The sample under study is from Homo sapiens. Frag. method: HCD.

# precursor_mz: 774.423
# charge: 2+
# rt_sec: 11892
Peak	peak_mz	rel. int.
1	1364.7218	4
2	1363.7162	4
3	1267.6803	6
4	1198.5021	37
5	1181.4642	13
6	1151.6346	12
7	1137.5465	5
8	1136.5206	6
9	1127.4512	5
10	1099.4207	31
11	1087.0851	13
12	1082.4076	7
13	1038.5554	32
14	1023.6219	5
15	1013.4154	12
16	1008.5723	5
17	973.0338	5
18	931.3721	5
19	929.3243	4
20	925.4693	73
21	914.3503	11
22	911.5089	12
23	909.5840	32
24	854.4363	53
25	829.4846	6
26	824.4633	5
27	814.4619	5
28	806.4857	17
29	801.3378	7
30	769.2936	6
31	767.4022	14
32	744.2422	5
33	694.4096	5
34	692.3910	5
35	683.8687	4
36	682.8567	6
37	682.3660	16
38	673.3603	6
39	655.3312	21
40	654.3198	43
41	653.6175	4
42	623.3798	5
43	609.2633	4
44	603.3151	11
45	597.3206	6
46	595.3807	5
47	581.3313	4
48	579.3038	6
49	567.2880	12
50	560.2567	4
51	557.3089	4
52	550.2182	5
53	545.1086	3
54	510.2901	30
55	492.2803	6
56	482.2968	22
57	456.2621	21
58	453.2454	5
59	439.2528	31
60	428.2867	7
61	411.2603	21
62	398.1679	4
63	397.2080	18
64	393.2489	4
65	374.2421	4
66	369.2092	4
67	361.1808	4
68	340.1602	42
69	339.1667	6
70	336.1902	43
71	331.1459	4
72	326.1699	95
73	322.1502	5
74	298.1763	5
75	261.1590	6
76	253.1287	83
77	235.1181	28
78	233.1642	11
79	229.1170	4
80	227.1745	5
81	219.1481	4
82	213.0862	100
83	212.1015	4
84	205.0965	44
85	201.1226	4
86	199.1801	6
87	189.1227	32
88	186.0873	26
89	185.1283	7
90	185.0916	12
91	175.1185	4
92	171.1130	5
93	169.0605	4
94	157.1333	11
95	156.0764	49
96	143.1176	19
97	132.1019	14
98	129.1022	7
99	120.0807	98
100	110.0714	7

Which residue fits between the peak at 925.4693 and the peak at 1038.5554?
Gap of 113.0861 observed, consistent with residue mass 113.0841 for leucine or isoleucine (L/I).

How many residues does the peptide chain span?
15 residues.

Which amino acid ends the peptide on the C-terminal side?
Histidine, i.e. H.

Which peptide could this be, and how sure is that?
LAPDLLASISNISPH, firm, 99%

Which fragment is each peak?
imm(H): 110.07
y1: 156.08
a2: 157.13
b2: 185.13
y2-H2O: 235.12
y2: 253.13
int(ISP): 298.18
y3-H2O: 322.15
int(PDL): 326.17
y3: 340.16
b4: 397.21
int(PDLL): 439.25
y4: 453.25
a5: 482.30
b5-H2O: 492.28
b5: 510.29
y5: 567.29
a6: 595.38
int(PDLLAS): 597.32
b6: 623.38
y6: 654.32
y13-H2O^2: 673.36
y13^2: 682.37
b7: 694.41
y7: 767.40
y8: 854.44
y9: 925.47
y10: 1038.56
y11: 1151.63
y13: 1363.72
y13 M+1: 1364.72

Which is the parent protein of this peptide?
Msx2-interacting protein (SPEN, Q96T58), residues 3642 to 3656.

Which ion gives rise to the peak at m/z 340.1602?
At m/z 340.1602: y3, corresponding to the last 3 residues (SPH), charge 1+.

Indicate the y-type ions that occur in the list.
y1, y2, y3, y4, y5, y6, y7, y8, y9, y10, y11 and y13.

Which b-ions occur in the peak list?
b2, b4, b5, b6 and b7.